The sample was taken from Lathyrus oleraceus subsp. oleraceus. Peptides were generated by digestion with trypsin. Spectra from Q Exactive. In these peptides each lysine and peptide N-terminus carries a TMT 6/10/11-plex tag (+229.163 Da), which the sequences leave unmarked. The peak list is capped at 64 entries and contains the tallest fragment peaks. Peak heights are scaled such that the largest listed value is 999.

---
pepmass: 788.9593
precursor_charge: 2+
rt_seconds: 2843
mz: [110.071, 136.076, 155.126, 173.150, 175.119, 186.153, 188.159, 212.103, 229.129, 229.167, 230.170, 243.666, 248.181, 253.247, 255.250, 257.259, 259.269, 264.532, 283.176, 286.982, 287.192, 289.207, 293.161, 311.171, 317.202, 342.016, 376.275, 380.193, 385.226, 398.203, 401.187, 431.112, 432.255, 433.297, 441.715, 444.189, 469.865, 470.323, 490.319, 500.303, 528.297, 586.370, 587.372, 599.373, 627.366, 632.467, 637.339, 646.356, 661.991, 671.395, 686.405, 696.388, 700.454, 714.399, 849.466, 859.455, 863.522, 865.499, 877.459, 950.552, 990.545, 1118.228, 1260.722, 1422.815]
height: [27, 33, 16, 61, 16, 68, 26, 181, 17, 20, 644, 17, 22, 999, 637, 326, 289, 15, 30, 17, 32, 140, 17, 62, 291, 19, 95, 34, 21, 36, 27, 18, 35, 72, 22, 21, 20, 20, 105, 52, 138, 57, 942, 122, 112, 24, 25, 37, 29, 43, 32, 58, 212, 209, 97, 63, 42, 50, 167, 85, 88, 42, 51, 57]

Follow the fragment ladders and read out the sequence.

The precursor's neutral mass is 1575.904 Da, given m/z 788.9593 and charge 2+.

In the y series, reading runs from the C-terminus and begins at water plus a proton (19.018):
y1 376.275: +357.257 = K(+229.16)
y2 433.297: +57.022 = G
y3 490.319: +57.022 = G
y4 587.372: +97.053 = P
y5 700.454: +113.082 = L/I
y6 863.522: +163.068 = Y
y7 950.552: +87.030 = S
y? 1260.722: +310.170 = an unassigned stretch
The last y ion falls 316.19 short of MH+, which corresponds to S with the terminal +229.16

The b-ion series, read from the N-terminus, with a start of 1.007 (one proton):
b1 317.202: +316.195 = S with the terminal +229.16
b3 528.297: +211.095 = a gap that fits N + P (order open)
b4 627.366: +99.069 = V
b5 714.399: +87.033 = S
b6 877.459: +163.060 = Y
b7 990.545: +113.086 = L/I

Partial sequence: S<gap 211.095>VSYLPGGK. Mass does not tell L from I, so L stands for either.

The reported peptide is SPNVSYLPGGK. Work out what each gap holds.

211.095 = PN (calculated 211.096)
Total: 1575.903 Da calculated, 1575.904 Da from the precursor.

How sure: 99%
Labelled peaks: 136.076 -> imm Y, 212.103 -> internal-PN, 230.170 -> whole tag, 289.207 -> a1, 311.171 -> internal-PNV, 317.202 -> b1, 376.275 -> y1, 398.203 -> internal-PNVS, 433.297 -> y2, 490.319 -> y3, 500.303 -> a3, 528.297 -> b3, 587.372 -> y4, 599.373 -> a4, 627.366 -> b4, 686.405 -> a5, 696.388 -> b5-18, 700.454 -> y5, 714.399 -> b5, 849.466 -> a6, 859.455 -> b6-18, 863.522 -> y6, 877.459 -> b6, 950.552 -> y7, 990.545 -> b7, 1260.722 -> y10